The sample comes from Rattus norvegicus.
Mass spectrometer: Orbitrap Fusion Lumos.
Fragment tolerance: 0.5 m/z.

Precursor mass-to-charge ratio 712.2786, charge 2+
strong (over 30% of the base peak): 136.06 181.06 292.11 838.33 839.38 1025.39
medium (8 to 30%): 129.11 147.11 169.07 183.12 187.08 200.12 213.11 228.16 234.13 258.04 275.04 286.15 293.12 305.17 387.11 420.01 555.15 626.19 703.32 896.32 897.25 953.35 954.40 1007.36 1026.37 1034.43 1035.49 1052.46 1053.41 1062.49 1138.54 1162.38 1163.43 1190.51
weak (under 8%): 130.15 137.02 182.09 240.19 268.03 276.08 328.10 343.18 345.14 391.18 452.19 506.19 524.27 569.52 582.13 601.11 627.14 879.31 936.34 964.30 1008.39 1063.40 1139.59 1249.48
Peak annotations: no assignments
Shortlist: unassigned